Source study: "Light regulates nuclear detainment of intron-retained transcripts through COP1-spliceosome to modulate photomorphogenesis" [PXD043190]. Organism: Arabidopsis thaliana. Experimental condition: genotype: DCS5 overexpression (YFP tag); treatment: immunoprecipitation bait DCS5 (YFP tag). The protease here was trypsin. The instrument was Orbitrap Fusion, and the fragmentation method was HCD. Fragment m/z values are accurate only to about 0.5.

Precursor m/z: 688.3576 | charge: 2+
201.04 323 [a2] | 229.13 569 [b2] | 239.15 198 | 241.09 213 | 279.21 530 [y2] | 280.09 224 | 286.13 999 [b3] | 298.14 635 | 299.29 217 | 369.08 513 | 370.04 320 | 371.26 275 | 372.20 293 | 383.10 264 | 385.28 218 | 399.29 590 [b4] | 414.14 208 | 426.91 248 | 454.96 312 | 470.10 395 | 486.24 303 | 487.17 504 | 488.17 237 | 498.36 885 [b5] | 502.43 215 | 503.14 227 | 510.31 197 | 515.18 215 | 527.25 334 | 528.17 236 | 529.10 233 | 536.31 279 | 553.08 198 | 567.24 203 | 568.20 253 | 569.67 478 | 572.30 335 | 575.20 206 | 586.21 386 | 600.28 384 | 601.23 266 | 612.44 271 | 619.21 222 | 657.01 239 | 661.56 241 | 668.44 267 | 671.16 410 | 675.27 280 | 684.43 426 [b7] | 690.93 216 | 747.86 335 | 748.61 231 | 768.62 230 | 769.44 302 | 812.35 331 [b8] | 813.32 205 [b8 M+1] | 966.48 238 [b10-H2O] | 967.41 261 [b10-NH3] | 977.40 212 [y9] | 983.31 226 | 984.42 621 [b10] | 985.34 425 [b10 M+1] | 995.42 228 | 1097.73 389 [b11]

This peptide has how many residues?
The peptide is 13 residues long.

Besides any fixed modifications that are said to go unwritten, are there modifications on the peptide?
None to report.

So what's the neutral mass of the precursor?
(m/z − 1.00728) × 2 = 1374.701 Da.

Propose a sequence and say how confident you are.
DLGLVGEQGDIIF
Assignment confidence: firm, 99%
Other contenders: n/a